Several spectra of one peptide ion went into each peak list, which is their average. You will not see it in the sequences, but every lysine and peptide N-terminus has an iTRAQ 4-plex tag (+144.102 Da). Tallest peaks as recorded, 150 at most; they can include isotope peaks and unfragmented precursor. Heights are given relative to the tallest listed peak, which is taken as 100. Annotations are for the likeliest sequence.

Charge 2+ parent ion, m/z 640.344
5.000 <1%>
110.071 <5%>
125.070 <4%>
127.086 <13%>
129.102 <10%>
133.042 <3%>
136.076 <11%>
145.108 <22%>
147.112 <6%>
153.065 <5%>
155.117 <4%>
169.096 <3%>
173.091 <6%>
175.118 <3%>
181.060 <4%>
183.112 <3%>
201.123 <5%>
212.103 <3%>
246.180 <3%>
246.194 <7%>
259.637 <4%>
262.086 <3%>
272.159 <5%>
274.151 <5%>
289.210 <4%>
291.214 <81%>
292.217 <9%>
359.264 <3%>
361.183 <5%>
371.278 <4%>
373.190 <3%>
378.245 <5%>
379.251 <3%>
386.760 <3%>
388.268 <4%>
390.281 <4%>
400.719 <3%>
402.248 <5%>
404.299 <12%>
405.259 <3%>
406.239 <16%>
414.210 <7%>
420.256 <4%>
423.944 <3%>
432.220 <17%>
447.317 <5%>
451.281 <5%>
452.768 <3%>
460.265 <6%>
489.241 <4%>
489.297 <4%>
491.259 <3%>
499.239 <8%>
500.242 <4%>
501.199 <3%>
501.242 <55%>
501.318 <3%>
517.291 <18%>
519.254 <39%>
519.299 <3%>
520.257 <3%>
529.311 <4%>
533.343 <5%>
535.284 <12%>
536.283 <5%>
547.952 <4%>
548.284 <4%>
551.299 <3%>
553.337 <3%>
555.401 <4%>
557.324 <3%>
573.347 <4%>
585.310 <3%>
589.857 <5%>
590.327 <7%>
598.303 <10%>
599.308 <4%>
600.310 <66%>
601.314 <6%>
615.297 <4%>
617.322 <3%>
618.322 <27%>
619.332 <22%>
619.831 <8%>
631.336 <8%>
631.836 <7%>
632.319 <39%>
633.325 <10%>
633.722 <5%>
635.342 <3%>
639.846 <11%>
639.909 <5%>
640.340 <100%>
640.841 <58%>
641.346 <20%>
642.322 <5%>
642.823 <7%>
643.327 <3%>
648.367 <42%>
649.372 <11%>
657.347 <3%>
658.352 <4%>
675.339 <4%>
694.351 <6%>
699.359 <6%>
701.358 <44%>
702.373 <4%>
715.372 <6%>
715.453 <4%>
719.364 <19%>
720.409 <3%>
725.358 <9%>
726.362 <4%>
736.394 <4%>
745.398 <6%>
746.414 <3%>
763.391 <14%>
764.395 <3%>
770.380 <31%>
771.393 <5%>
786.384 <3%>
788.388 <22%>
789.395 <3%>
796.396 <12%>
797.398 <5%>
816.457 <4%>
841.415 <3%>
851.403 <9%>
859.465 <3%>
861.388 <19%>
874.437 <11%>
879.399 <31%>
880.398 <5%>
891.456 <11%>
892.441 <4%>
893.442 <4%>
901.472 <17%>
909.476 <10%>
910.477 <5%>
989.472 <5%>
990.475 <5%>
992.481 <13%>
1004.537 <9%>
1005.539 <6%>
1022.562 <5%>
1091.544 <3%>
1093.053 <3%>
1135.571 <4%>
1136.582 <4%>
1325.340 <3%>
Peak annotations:
  291.214 y1 +K
  406.239 y2 +D
  535.284 y3 +E
  648.367 y4 +L
  763.391 y5 +D
  891.456 y6 +Q
  1004.537 y7 +L
  517.291 b3 +MLQ
  632.319 b4 +D
  745.398 b5 +L
  874.437 b6 +E
  989.472 b7 +D
  373.190 y5-H2O^2
  615.297 b4-NH3
  489.297 a3
  631.336 p-H2O^2
  640.340 p^2
  145.108 cleaved tag
  292.217 y1 isotope
  536.283 y3 isotope
  631.836 p-H2O^2 isotope
  633.325 b4 isotope
  640.841 p^2 isotope
  641.346 p^2 2nd isotope
  649.372 y4 isotope
  764.395 y5 isotope
  990.475 b7 isotope
  1005.539 y7 isotope
Possible peptides:
#1 MLQDLEDK: secure, 99%
Mods: only the fixed ones
Molecular formula: C49[13C]6H94N12[15N]2O18S
Calculated monoisotopic mass: 1278.6733 Da
Order not shown by the fragments: none

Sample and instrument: organism=Plasmodium falciparum. Peptide fragmentation: HCD.